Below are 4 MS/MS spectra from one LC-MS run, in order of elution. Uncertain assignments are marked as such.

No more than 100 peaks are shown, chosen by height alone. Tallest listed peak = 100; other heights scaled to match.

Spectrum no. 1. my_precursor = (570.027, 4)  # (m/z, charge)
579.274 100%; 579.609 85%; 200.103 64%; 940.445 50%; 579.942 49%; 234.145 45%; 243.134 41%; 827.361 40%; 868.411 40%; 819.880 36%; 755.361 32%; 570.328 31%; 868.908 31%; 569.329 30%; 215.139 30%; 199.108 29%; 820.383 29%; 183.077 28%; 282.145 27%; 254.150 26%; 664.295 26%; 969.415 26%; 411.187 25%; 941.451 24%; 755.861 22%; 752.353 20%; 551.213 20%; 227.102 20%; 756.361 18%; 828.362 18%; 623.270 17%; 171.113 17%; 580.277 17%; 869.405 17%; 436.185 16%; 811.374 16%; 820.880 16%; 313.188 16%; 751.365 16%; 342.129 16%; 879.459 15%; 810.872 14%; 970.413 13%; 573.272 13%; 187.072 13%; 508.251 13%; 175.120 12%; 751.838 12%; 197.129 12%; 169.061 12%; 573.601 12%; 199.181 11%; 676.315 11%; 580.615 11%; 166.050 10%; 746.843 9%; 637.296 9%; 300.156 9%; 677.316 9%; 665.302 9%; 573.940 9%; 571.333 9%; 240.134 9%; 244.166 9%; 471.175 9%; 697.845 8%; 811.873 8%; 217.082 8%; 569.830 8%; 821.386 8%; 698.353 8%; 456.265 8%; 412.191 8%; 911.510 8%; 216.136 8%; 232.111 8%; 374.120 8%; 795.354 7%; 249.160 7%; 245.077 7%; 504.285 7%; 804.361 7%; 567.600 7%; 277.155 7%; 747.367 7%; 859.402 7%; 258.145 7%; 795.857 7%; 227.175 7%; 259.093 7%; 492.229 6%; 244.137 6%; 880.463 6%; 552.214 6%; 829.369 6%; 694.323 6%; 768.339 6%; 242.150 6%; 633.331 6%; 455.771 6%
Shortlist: no confident match
Observed mass: 2276.079 Da

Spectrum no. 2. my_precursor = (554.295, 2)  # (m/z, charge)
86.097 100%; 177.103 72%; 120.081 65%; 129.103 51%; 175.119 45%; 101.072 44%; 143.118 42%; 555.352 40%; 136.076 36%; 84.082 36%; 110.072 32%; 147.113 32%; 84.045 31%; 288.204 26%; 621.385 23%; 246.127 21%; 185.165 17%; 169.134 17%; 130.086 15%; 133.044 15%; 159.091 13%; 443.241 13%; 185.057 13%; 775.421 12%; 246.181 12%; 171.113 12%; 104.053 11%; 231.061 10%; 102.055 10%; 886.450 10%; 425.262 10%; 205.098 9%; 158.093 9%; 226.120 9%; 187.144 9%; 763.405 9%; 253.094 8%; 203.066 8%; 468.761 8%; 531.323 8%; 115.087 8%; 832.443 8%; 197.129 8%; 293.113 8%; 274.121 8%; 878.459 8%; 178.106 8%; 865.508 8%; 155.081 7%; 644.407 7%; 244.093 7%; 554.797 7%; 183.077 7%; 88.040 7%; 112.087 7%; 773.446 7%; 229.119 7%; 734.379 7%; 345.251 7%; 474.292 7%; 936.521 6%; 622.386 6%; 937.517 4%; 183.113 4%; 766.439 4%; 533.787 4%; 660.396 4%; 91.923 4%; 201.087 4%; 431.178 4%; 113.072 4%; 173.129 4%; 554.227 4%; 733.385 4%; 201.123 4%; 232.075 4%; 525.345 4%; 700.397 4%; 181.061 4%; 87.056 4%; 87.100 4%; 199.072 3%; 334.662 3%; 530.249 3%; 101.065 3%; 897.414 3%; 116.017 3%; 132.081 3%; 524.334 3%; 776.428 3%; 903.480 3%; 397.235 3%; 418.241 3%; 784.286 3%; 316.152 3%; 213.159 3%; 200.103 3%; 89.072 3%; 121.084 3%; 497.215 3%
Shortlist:
#1 GFQDSVEVVK: very likely
Mods: none; Formula: C49H78N12O17; Explained intensity: 37%; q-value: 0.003; Observed mass: 1106.575 Da
Annotated peaks: y1 +K at 147.113, y2 +V at 246.181, y3 +V at 345.251, y4 +E at 474.292, y6 +SV at 660.396, y7 +D at 775.421, y8 +Q at 903.480, b2 +GF at 205.098, y1-H2O at 129.103, y1-NH3 at 130.086, y8-NH3 at 886.450, y8-H2O++ at 443.241, a2 at 177.103, SVE internal at 316.152, DSVE internal at 431.178, E-H2O immonium at 84.045, K-NH3 immonium at 84.082, D immonium at 88.040, Q immonium at 101.072, E immonium at 102.055, F immonium at 120.081, F immonium isotope at 121.084, a2 isotope at 178.106, y7 isotope at 776.428

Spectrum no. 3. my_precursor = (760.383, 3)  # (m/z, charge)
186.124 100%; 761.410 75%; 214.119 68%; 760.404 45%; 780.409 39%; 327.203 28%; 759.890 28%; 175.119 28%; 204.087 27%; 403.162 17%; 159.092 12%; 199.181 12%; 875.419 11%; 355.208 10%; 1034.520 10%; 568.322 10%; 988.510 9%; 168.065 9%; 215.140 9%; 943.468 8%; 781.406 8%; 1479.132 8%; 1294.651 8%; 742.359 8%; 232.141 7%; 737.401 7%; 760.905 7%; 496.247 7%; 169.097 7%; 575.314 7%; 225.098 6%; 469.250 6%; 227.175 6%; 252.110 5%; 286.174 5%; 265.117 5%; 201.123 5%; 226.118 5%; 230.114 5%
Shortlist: none found
Observed mass: 2278.127 Da

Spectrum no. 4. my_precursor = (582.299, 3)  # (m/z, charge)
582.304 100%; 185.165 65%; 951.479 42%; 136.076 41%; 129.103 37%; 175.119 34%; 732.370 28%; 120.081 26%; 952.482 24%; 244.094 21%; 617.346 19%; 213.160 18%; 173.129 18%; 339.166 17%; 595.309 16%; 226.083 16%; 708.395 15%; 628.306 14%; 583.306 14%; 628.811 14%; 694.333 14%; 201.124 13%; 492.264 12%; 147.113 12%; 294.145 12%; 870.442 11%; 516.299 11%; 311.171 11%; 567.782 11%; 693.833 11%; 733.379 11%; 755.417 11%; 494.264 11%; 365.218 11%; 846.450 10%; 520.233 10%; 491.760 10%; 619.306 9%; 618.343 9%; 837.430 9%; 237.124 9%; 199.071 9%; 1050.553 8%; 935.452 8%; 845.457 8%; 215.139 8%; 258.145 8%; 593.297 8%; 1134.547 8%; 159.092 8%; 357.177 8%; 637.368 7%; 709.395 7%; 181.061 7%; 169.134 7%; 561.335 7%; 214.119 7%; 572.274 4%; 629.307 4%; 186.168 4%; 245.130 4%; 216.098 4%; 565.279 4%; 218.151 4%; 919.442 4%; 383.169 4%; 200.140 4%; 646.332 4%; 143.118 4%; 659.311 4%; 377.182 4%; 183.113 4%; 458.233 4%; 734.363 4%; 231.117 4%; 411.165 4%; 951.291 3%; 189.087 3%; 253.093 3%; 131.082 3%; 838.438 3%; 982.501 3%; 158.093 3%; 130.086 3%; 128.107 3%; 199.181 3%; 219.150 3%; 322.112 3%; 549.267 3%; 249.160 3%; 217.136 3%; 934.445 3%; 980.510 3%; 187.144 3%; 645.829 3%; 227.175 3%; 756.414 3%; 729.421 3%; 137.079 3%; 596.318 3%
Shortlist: no reliable match
Observed mass: 1743.875 Da

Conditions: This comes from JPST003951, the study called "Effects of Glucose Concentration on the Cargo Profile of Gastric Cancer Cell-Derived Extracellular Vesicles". The biological material was derived from Mus musculus. The study asks how glucose availability shapes the cargo of extracellular vesicles released by gastric cancer cells. GAN-KP mouse gastric cancer cells were cultured in normal glucose, high glucose or long-term high glucose (a model of chronic diabetes), and EVs from the conditioned media were profiled by proteomics and transcriptomics. Sample details: strain: GAN-KP gastric cancer cells; material: extracellular vesicles from conditioned medium. The protease used was trypsin. Which instrument? Q Exactive.